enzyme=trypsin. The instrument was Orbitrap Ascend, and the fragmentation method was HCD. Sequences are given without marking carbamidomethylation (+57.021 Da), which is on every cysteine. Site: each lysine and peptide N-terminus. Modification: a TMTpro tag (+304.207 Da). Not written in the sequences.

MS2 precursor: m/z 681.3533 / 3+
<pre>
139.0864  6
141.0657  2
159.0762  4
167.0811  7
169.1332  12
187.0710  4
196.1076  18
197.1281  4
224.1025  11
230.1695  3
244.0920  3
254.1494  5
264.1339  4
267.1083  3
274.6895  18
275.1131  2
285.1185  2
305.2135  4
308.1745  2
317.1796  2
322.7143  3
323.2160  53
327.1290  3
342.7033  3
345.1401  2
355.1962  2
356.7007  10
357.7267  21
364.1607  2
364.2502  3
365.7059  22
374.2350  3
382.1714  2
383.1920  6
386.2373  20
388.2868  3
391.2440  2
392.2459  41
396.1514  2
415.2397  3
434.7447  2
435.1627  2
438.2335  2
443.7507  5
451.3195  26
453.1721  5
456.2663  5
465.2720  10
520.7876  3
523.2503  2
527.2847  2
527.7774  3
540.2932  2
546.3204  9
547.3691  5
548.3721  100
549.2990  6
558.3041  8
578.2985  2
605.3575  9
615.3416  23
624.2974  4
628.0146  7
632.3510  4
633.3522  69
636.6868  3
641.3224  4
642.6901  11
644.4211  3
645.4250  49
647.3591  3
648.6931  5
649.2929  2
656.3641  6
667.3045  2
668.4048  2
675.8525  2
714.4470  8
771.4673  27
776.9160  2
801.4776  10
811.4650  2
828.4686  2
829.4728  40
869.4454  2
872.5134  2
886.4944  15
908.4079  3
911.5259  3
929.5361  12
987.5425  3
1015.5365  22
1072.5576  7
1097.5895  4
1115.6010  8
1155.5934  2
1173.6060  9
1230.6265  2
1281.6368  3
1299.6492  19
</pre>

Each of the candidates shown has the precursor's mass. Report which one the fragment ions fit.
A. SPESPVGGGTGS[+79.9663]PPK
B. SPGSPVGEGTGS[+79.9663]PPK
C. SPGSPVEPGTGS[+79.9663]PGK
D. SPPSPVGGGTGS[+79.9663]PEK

The answer is SPGSPVGEGTGS[+79.9663]PPK, option B. Ion types: b and y; matched: 11 for A, 15 for B, 5 for C and 2 for D.

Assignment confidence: very strong
Marked peaks: 141.0657 internal GT-H2O, 159.0762 internal GT, 169.1332 internal PV-CO, 187.0710 internal GE, 197.1281 internal PV, 244.0920 internal GEG, 254.1494 internal PVG, 274.6895 y(2)++, 305.2135 tag ion, 323.2160 y(3)++, 345.1401 internal GEGT, 357.7267 y(4)-H3PO4++, 364.2502 a(1), 383.1920 internal PVGE, 386.2373 y(5)-H3PO4++, 392.2459 b(1), 438.2335 internal PGSPV, 451.3195 y(1), 465.2720 y(7)-H3PO4++, 546.3204 b(3), 548.3721 y(2), 558.3041 y(9)-H3PO4++, 605.3575 a(4), 615.3416 b(4)-H2O, 633.3522 b(4), 645.4250 y(3), 648.6931 prec-H3PO4+++, 656.3641 y(11)-H3PO4++, 714.4470 y(4)-H3PO4, 771.4673 y(5)-H3PO4, 776.9160 y(14)-H3PO4++, 801.4776 a(6), 811.4650 b(6)-H2O, 829.4728 b(6), 869.4454 y(5), 872.5134 y(6)-H3PO4, 886.4944 b(7), 929.5361 y(7)-H3PO4, 987.5425 a(8), 1015.5365 b(8), 1072.5576 b(9), 1115.6010 y(9)-H3PO4, 1155.5934 b(10)-H2O, 1173.6060 b(10), 1230.6265 b(11), 1299.6492 b(12)-H3PO4